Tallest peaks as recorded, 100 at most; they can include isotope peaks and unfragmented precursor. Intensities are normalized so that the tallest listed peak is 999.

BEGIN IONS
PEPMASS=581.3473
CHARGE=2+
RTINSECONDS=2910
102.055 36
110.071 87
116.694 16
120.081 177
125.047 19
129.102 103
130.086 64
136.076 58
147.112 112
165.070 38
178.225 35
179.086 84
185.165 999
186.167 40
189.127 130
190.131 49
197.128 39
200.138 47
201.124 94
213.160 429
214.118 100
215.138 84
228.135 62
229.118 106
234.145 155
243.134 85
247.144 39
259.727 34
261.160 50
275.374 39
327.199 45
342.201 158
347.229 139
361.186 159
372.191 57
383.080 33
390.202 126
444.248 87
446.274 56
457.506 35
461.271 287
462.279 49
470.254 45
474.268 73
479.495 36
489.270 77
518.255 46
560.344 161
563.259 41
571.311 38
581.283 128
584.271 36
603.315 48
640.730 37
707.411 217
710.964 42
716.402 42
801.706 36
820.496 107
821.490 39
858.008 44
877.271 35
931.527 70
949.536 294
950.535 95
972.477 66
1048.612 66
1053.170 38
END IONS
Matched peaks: 102.055 (imm(E)), 120.081 (imm(F)), 129.102 (y1-H2O), 130.086 (y1-NH3), 147.112 (y1), 185.165 (a2), 186.167 (a2 13C), 200.138 (int. NI-CO), 201.124 (int. IS), 213.160 (b2), 214.118 (int. VN), 215.138 (int. EL-CO), 228.135 (int. NI), 229.118 (int. VE), 234.145 (y2), 243.134 (int. EL), 247.144 (int. FV), 261.160 (int. LF), 342.201 (b3), 347.229 (y3), 361.186 (int. FVN), 372.191 (int. ELF-H2O), 390.202 (int. ELF), 444.248 (y4-NH3), 461.271 (y4), 474.268 (int. LFVN), 489.270 (int. VELF), 560.344 (y5), 707.411 (y6), 820.496 (y7), 931.527 (y8-H2O), 949.536 (y8), 950.535 (y8 13C), 1048.612 (y9)
Assignment: IVELFVNISK [0.99]
Mods: none | Elemental formula: C55H92N12O15 | Explained intensity: 75% | Neutral mass: 1160.680 Da

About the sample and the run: Conditions of this sample: run type: standard. The fragments were produced by HCD. The peptides are synthetic standards.